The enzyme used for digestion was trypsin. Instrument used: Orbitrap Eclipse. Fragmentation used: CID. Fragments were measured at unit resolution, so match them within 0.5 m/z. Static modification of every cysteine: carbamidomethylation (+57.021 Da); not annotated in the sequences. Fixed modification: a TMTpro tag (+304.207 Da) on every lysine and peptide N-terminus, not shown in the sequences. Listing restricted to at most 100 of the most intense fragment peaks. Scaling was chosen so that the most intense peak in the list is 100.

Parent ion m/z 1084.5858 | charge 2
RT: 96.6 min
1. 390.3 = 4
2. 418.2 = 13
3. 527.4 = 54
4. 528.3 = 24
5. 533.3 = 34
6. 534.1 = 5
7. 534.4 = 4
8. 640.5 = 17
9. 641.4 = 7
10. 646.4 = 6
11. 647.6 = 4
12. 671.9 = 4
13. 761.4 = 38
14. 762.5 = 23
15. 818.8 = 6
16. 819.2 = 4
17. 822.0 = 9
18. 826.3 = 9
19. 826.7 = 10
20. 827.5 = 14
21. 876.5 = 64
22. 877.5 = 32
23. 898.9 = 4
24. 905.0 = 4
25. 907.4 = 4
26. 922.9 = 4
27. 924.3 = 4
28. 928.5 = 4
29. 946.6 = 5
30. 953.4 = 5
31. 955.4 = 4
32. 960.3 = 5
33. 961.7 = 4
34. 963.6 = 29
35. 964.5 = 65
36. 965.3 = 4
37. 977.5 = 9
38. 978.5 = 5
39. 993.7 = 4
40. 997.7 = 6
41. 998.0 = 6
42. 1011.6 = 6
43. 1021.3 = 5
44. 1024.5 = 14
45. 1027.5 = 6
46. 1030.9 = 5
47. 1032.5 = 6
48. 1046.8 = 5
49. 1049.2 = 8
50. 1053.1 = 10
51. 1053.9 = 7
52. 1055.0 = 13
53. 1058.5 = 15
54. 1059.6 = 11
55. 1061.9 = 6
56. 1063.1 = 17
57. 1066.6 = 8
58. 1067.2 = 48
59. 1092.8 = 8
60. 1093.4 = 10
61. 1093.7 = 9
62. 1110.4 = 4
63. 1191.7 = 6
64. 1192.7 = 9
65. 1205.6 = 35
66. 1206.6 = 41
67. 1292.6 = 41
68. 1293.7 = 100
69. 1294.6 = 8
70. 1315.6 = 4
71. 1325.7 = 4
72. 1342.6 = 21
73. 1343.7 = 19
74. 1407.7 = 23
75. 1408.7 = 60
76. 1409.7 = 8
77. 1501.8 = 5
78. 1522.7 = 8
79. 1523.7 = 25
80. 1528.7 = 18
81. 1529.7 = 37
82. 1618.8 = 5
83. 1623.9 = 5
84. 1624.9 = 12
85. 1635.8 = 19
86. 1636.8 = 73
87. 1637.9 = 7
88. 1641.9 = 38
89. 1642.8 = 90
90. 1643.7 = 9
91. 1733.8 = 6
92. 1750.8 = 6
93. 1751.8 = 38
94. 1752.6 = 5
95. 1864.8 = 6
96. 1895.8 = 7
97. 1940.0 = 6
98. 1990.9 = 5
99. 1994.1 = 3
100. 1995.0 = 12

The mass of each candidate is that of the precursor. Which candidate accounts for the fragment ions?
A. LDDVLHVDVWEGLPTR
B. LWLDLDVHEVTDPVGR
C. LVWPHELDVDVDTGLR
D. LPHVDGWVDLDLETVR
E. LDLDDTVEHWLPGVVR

Best fit: E
Per candidate, the matched b and y ions number 11 for A, 5 for B, 8 for C, 7 for D and 26 for E.

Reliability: near certain
Fragment assignments:
ion	m/z
a1	390.3
b1	418.2
y5	527.4
y5 isotope	528.3
b2	533.3
y6	640.5
y6 isotope	641.4
b3	646.4
b4	761.4
b4 isotope	762.5
y7	826.7
b5	876.5
b5 isotope	877.5
y8	963.6
b6	977.5
b6 isotope	978.5
b7-H2O	1058.5
b7-H2O isotope	1059.6
y9	1092.8
y10	1191.7
b8	1205.6
y11	1292.6
b9	1342.6
b9 isotope	1343.7
y12	1407.7
y13	1522.7
b10	1528.7
y14-NH3	1618.8
b11-H2O	1623.9
y14	1635.8
b11	1641.9
y15-NH3	1733.8
y15	1750.8
b15	1994.1